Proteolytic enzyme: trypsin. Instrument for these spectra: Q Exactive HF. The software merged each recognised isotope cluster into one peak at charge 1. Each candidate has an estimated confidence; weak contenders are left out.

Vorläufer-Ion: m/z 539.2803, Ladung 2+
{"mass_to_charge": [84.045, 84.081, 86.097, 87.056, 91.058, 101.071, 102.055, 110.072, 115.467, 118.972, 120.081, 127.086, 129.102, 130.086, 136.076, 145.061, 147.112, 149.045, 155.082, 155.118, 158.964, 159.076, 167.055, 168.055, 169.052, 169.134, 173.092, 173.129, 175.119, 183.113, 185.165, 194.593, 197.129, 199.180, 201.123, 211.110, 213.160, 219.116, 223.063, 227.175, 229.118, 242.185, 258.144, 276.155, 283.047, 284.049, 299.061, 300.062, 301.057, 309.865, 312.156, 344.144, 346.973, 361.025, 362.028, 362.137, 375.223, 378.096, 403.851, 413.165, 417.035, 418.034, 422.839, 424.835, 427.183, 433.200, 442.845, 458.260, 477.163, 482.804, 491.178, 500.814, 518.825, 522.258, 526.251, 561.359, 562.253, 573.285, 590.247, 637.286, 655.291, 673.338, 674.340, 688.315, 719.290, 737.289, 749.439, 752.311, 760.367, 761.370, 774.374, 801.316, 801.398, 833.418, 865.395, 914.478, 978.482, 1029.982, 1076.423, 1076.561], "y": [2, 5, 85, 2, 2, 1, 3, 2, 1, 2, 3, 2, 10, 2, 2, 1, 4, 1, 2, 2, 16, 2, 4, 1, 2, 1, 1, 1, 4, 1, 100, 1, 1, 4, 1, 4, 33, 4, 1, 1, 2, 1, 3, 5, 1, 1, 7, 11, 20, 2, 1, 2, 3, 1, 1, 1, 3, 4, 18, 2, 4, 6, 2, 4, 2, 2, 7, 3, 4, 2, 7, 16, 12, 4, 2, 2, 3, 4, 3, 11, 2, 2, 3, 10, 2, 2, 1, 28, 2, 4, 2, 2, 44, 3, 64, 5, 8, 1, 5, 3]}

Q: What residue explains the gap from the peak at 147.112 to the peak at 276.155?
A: The spacing of 129.043 matches glutamate (E), whose residue mass is 129.043.

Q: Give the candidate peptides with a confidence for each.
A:
#1 VIIDDM[+15.9949]VEK - secure

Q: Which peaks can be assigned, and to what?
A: 84.045 [imm(E-H2O)] | 84.081 [imm(K-NH3)] | 86.097 [imm(L/I)] | 102.055 [imm(E)] | 129.102 [y1-H2O] | 130.086 [y1-NH3] | 147.112 [y1] | 185.165 [a2] | 199.180 [internal II-CO] | 201.123 [internal ID-CO] | 213.160 [b2] | 227.175 [internal II] | 229.118 [internal ID] | 258.144 [y2-H2O] | 276.155 [y2] | 344.144 [internal IDD] | 362.137 [internal DM[+15.9949]V] | 375.223 [y3] | 378.096 [internal DDM[+15.9949]] | 433.200 [y7 2+] | 458.260 [y4-CH4SO] | 477.163 [internal DDM[+15.9949]V] | 491.178 [internal IDDM[+15.9949]] | 522.258 [y4] | 573.285 [y5-CH4SO] | 637.286 [y5] | 688.315 [y6-CH4SO] | 752.311 [y6] | 801.398 [y7-CH4SO] | 865.395 [y7] | 914.478 [y8-CH4SO] | 978.482 [y8]

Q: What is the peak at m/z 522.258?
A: The identity of the m/z 522.258 peak is y4: the last 4 residues (MVEK), charge 1+.

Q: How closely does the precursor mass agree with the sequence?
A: A theoretical m/z of 539.2785 puts the error at +3.4 ppm.

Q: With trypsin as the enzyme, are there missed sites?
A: No, none.